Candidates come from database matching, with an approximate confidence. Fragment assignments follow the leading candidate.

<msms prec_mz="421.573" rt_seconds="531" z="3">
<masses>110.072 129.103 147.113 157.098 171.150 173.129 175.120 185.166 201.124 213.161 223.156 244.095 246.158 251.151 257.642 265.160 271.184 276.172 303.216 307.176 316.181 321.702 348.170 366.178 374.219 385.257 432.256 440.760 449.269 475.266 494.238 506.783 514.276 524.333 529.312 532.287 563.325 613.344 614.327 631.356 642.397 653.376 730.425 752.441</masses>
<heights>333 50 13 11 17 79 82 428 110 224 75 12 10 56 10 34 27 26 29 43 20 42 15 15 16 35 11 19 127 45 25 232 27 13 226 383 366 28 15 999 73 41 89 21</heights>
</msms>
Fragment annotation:
175.120	y1 +R
385.257	y3 +PL
271.184	y4^2+ +R
449.269	y7^2+ +QVE
506.783	y8^2+ +D
563.325	y9^2+ +L
251.151	b2 +HL
366.178	b3 +D
494.238	b4 +Q
524.333	y4-NH3
653.376	y5-NH3
752.441	y6-NH3
440.760	y7-NH3^2+
348.170	b3-H2O
223.156	a2
110.072	immonium H
Peptide call: HLDQVERPLR
Confidence: 99%
Competing matches: none
Modifications: none
Formula: C54H91N19O16
Calculated mass: 1261.6891 Da
Matched intensity: 33%
Backbone bonds with an ion: 7 of 9
Protein match: CoA-substrate-specific enzyme activase domain protein (DEACI_2070, A0A8S0WNM3)
Organism: Acididesulfobacillus acetoxydans
Likely also present: LVVGTQAR/2 at m/z 422.26, with b2 213.161, y2 246.158, y3 374.219, y4 475.266, y5 532.287, y6 631.356, y7 730.425

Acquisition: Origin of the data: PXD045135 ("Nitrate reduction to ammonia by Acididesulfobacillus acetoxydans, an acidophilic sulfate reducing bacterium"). Taxonomy: Acididesulfobacillus acetoxydans. Peptides were produced with trypsin as the protease. Precursors were fragmented using HCD; instrument: Orbitrap Exploris 480.